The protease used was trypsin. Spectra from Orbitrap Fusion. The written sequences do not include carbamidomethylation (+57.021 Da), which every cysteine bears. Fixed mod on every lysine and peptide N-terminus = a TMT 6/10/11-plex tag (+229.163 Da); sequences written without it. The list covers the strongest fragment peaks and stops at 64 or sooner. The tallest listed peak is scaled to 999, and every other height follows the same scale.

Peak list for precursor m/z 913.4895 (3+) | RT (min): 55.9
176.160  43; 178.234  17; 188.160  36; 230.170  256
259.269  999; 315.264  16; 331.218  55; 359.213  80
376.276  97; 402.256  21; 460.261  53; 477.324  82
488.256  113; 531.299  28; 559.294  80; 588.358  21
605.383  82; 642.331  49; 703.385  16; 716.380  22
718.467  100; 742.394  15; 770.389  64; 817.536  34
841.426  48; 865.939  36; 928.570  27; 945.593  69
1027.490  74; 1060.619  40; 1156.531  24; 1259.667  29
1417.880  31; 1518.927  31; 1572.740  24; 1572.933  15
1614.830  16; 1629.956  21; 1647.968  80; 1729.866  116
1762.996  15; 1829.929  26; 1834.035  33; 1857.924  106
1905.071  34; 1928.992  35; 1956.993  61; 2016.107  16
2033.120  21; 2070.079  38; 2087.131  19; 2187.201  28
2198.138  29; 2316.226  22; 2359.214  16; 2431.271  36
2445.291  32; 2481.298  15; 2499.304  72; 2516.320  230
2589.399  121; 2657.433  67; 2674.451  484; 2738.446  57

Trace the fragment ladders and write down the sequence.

For the precursor at m/z 913.4895 in charge state 3+, the neutral mass is 2737.447 Da.

y ions: C-terminus first, starting mass water plus a proton (19.018):
y1 376.276: +357.258 = K(+229.16)
y2 477.324: +101.048 = T
y3 605.383: +128.059 = Q
y4 718.467: +113.084 = L/I
y5 817.536: +99.069 = V
y6 945.593: +128.057 = Q
y7 1060.619: +115.026 = D
y8 1417.880: +357.261 = K(+229.16)
y9 1518.927: +101.047 = T
y10 1647.968: +129.041 = E
y11 1762.996: +115.028 = D
y12 1834.035: +71.039 = A
y13 1905.071: +71.036 = A
y14 2033.120: +128.049 = Q
From the last y ion to the whole peptide (MH+): 705.33 = a stretch that the mass alone does not identify

b ions, from the N-terminus, starting at a proton (1.007):
b1 359.213: +358.206 = E with the terminal +229.16
b2 488.256: +129.043 = E
b3 559.294: +71.038 = A

Given the precursor mass, the b ion at 559.294 and the y ion at 2033.120 break bonds that are 147.05 apart: M(+15.99)

Peptide match EEAM(+15.99)QAADETKDQVLQTK; calc. mass 2737.441 Da. Note that the steps do not separate L from I.

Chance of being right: 99%
Assignments:
m/z 230.170: intact tag
m/z 331.218: a1
m/z 359.213: b1
m/z 376.276: y1
m/z 460.261: a2
m/z 477.324: y2
m/z 488.256: b2
m/z 531.299: a3
m/z 559.294: b3
m/z 588.358: y3-NH3
m/z 605.383: y3
m/z 642.331: b4-CH4SO
m/z 703.385: internal DETK
m/z 718.467: y4
m/z 770.389: b5-CH4SO
m/z 817.536: y5
m/z 841.426: b6-CH4SO
m/z 928.570: y6-NH3
m/z 945.593: y6
m/z 1027.490: b8-CH4SO
m/z 1060.619: y7
m/z 1156.531: b9-CH4SO
m/z 1417.880: y8
m/z 1518.927: y9
m/z 1614.830: b11-CH4SO
m/z 1629.956: y10-H2O
m/z 1647.968: y10
m/z 1729.866: b12-CH4SO
m/z 1762.996: y11
m/z 1834.035: y12
m/z 1857.924: b13-CH4SO
m/z 1905.071: y13
m/z 1956.993: b14-CH4SO
m/z 2016.107: y14-NH3
m/z 2033.120: y14
m/z 2070.079: b15-CH4SO
m/z 2187.201: y16-CH4SO
m/z 2198.138: b16-CH4SO
m/z 2738.446: precursor